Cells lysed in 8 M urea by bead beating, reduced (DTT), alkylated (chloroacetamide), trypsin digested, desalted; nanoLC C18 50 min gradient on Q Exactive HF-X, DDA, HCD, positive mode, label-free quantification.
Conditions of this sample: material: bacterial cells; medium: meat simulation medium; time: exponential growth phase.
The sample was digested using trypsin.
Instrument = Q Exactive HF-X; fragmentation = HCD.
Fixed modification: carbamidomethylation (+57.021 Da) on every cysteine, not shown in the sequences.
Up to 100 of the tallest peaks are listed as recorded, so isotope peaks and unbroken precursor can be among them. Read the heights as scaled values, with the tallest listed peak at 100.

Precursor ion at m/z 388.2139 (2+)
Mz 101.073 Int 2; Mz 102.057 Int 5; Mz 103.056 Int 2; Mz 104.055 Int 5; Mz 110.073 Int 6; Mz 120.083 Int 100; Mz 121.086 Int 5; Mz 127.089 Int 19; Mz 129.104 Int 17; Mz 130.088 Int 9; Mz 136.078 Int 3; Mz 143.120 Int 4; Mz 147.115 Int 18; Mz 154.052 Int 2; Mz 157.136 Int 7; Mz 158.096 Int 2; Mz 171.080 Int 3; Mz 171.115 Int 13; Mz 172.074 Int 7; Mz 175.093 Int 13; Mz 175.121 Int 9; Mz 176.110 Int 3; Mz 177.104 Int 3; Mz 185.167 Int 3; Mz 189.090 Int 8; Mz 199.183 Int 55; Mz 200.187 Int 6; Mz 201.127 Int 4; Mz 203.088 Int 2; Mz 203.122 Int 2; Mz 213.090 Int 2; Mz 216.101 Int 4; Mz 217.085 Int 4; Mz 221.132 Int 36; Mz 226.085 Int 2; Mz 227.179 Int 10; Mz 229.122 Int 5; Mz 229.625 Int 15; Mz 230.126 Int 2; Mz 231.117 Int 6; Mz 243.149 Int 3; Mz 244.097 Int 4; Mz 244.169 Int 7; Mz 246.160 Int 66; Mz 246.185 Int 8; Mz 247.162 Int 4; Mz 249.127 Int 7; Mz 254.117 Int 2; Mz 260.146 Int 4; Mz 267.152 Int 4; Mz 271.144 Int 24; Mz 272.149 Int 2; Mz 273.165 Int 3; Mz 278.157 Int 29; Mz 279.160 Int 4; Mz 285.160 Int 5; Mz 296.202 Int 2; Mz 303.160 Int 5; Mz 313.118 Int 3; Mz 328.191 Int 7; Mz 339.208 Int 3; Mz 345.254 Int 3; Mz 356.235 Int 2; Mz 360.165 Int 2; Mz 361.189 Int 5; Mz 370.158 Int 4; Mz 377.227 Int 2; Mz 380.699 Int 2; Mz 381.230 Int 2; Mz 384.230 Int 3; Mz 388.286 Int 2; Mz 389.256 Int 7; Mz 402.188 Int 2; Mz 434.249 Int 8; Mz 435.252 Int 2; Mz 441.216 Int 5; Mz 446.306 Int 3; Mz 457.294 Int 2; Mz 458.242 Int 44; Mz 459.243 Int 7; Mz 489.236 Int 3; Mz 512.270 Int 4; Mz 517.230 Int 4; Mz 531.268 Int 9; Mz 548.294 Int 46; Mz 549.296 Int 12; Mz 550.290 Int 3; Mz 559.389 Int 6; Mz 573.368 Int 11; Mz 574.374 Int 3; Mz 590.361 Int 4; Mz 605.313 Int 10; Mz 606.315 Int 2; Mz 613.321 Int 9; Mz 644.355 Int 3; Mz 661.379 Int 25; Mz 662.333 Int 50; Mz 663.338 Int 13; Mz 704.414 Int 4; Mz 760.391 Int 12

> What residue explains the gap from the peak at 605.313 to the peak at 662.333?
Difference 57.020, in line with glycine (G) (residue mass 57.021).

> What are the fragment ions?
  175.121 y1 +R
  246.160 y2 +A
  361.189 y3 +D
  458.242 y4 +P
  229.625 y4++
  605.313 y5 +F
  303.160 y5++
  662.333 y6 +G
  171.115 b2 +IG
  158.096 y1-NH3
  441.216 y4-NH3
  143.120 a2
  120.083 immonium F
  121.086 immonium F isotope
  230.126 y4++ isotope
  247.162 y2 isotope
  459.243 y4 isotope
  606.315 y5 isotope
  663.338 y6 isotope

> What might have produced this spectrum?
IGFPDAR
Estimated confidence: 0.99
Other candidates: none
Likely interfering peptide: LLNGVMK (2+), giving y1 147.115, b2 227.179, y2 278.157, y3 377.227, y4 434.249, y5 548.294, y6 661.379